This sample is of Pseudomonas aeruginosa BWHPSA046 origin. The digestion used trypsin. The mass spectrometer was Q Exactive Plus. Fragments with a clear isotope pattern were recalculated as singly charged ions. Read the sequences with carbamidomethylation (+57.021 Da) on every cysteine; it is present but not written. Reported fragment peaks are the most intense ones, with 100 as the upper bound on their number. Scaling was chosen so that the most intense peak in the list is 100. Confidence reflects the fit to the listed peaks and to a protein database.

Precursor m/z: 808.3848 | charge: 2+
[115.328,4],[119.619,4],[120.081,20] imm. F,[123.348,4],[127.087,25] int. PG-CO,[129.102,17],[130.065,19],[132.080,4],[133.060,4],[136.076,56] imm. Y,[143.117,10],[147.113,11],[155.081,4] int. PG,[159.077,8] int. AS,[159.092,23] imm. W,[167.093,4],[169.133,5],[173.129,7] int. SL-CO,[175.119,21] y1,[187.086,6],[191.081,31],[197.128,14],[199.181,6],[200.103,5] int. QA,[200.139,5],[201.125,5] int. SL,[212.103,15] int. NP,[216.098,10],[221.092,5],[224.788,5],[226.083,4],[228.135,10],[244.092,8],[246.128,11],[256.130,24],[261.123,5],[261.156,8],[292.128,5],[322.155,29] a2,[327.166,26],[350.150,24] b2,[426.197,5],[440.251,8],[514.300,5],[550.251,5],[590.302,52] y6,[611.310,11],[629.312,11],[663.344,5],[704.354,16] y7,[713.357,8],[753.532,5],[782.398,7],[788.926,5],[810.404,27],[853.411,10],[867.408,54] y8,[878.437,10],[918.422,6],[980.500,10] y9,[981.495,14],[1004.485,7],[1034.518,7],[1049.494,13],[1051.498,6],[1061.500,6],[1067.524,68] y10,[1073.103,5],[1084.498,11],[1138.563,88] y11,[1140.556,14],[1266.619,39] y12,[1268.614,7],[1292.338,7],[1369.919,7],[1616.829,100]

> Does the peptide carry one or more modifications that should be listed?
No, none to report.

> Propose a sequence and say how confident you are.
YWQASLYNPGGFGR, probability 99%